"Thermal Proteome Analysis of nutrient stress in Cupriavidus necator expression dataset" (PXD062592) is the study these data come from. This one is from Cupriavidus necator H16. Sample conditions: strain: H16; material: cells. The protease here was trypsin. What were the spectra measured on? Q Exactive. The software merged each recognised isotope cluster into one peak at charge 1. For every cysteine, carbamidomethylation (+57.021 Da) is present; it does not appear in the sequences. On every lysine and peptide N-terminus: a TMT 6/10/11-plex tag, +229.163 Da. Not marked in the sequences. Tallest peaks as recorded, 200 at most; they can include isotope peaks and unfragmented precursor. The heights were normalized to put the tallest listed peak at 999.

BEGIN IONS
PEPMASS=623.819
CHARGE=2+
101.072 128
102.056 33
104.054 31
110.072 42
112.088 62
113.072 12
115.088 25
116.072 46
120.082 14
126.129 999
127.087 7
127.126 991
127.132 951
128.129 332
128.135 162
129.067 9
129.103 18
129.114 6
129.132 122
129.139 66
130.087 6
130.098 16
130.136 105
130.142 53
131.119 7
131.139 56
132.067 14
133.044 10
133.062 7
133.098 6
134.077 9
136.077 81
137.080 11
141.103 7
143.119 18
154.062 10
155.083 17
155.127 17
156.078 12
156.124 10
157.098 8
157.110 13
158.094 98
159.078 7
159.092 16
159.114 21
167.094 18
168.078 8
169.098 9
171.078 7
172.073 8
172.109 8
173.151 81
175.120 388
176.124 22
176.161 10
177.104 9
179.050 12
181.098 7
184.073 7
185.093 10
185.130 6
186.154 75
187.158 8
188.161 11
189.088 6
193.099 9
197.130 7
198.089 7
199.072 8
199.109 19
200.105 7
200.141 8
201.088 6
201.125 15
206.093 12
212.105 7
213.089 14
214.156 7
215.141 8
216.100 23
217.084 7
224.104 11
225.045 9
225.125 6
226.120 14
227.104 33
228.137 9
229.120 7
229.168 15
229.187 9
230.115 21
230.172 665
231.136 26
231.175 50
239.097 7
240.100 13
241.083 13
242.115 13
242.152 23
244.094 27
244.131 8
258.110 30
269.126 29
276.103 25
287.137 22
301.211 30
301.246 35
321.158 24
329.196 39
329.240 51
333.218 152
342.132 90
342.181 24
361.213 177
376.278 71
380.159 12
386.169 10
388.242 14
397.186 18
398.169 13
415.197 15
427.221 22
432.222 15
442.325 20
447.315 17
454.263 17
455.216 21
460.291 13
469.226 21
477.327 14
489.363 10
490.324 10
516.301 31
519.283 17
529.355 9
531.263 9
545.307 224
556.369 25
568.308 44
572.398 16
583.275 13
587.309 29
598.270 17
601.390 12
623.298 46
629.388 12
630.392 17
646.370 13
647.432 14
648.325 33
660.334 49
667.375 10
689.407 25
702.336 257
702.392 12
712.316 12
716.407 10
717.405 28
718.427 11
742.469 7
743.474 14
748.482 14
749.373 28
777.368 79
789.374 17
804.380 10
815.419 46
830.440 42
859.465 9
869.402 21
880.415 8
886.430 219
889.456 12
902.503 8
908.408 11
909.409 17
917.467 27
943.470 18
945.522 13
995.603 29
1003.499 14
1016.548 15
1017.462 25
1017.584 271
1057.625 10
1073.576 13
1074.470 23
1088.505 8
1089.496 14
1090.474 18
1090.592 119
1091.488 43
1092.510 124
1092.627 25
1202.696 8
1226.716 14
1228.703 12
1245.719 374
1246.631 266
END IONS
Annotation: 175.120 y1+ +R; 432.222 y3+ +QE; 545.307 y4+ +I; 660.334 y5+ +D; 789.374 y6+ +E; 886.430 y7+ +P; 361.213 b1+ +M; 587.309 b3+ +PE; 702.336 b4+ +D; 815.419 b5+ +I; 157.110 y1-H2O+; 158.094 y1-NH3+; 287.137 y2-NH3+; 415.197 y3-NH3+; 869.402 y7-NH3+; 333.218 a1+; 1246.631 parent+; 342.132 int PED; 455.216 int PEDI; 583.275 int PEDIQ; 712.316 int PEDIQE; 101.072 imm Q; 102.056 imm E; 104.054 imm M; 112.088 imm R-NH3; 129.114 imm R; 230.172 tag ion; 126.129 reporter ion; 127.126 reporter ion; 127.132 reporter ion; 128.129 reporter ion; 128.135 reporter ion; 129.132 reporter ion; 129.139 reporter ion; 130.136 reporter ion; 130.142 reporter ion; 131.139 reporter ion; 176.124 y1+ iso1; 231.175 tag ion iso1
Suggested sequence: MPEDIQER
ID confidence: 0.99
Lower-ranked matches: -
Elemental formula: C49[13C]4H88N13[15N]O18S | Calculated mass: 1245.6226 Da | Share of listed intensity explained: 66% | Bond coverage: 6 of 7 | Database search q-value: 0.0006 | Protein: Uracil phosphoribosyltransferase (upp, A0AAE5ZLC1) | Position in protein: 137-144 | Protein's organism: Cupriavidus necator | Observed mass: 1245.623 Da